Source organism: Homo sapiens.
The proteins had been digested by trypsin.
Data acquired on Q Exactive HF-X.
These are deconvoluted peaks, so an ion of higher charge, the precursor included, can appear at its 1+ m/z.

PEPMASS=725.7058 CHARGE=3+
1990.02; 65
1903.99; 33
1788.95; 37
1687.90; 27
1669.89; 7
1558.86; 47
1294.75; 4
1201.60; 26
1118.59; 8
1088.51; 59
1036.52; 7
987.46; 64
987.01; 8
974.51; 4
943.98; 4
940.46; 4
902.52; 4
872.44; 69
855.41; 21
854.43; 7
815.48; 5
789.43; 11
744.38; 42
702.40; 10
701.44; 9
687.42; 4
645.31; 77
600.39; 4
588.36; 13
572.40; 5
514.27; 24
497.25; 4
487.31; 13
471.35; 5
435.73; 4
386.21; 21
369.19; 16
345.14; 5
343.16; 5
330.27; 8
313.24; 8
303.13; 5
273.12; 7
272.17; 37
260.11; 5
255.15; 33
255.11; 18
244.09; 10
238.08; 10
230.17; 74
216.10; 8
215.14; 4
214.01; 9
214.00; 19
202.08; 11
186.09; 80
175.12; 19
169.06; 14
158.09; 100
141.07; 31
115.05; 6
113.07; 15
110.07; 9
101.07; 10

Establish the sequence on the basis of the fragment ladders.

Given a precursor m/z of 725.7058 and a charge of 3+, the neutral mass equals 2174.096 Da.

Reading the y ions from the C-terminus, with water plus a proton (19.018) as the start:
y1 175.12: +156.10 = R
y2 272.17: +97.05 = P
y3 386.21: +114.04 = N
y4 514.27: +128.06 = Q
y5 645.31: +131.04 = M
y6 744.38: +99.07 = V
y7 872.44: +128.06 = Q
y8 987.46: +115.02 = D
y9 1088.51: +101.05 = T
y10 1201.60: +113.09 = L/I
y11 1558.86: +357.26 = K(+229.16)
y12 1687.90: +129.04 = E
y13 1788.95: +101.05 = T
y15 1990.02: +201.07 = maybe N + S; order not shown
From the final y ion to the whole peptide (MH+): 185.08 = maybe A + N, or G + Q; order not shown

With a proton (1.007) as the starting point, the b ladder from the N-terminus reads:
b2 186.09: +185.08 = maybe A + N, or G + Q; order not shown
b3 273.12: +87.03 = S
b 974.51: +701.39 = a gap, not read here

Between the cleavages of b 273.12 and y 1788.95, by the precursor mass: 114.04 = N

That gives [gap 185.08]SNTEK(tmt)LTDQVMQNPR; these steps do not settle the rest. L stands for leucine or isoleucine, which have the same mass.

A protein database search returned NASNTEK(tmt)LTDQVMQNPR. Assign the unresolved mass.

NA accounts for the 185.08 gap (calc. 185.080).
Calculated mass 2174.095 Da; observed 2174.096 Da.

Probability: 0.99
Annotation:
imm. Q 101.07
a2 158.09
b2-17 169.06
y1 175.12
b2 186.09
internal SN 202.08
internal LT 215.14
internal NT 216.10
tag ion 230.17
internal DQ 244.09
b3-18 255.11
y2-17 255.15
internal MQ 260.11
y2 272.17
b3 273.12
internal SNT 303.13
internal DQV 343.16
internal NTE 345.14
y3-17 369.19
y3 386.21
internal K(tmt)L 471.35
internal EK(tmt) 487.31
y4-17 497.25
y4 514.27
internal K(tmt)LT 572.40
internal TEK(tmt) 588.36
internal EK(tmt)L 600.39
y5 645.31
internal K(tmt)LTD 687.42
internal TEK(tmt)L 701.44
internal NTEK(tmt) 702.40
y6 744.38
y7-17 855.41
y7 872.44
b7 974.51
y15-17^2 987.01
y8 987.46
y9 1088.51
y10 1201.60
y11 1558.86
y12-18 1669.89
y12 1687.90
y13 1788.95
y15 1990.02